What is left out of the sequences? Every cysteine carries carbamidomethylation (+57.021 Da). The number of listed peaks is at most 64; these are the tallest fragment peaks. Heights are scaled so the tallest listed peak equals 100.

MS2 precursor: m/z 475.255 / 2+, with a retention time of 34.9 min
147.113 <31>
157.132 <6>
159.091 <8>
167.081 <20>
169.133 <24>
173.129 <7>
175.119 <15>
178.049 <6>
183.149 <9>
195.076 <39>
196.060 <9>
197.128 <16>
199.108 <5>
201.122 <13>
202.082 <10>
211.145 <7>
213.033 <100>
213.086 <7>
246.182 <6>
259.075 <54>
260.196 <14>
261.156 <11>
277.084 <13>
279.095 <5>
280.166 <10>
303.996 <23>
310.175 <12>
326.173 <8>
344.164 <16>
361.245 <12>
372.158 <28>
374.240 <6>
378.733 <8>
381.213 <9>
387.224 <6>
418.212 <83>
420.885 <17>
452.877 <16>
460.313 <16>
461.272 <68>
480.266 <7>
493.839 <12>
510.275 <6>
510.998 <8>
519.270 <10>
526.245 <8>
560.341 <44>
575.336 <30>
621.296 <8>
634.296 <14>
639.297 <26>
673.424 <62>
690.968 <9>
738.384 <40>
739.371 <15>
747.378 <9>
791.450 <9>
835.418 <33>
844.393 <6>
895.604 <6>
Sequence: EM(ox)LVSNLK (99%)
PTMs: oxidation on M2
Theoretical neutral mass: 948.4950 Da
Backbone bonds with an ion: 6 of 7
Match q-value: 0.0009
Source protein: Aspartate aminotransferase, mitochondrial (got2a, Q7SYK7)
Position in protein: 354-361
Taxon: Danio rerio
What each peak is: [(147.113, "y1+"), (213.086, "b2-CH4SO+"), (259.075, "b2-H2O+"), (260.196, "y2+"), (277.084, "b2+"), (326.173, "b3-CH4SO+"), (372.158, "b3-H2O+"), (374.240, "y3+"), (461.272, "y4+"), (560.341, "y5+"), (673.424, "y6+")]

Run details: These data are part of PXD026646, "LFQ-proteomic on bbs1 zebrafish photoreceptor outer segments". Source organism: Danio rerio. Sample details: material: photoreceptor outer segments (retina); genotype: bbs1 knockout; time: adult, 5 months; extract: sucrose gradient enriched outer segments. Protease used: trypsin. Spectra from Q Exactive HF, fragmentation method HCD.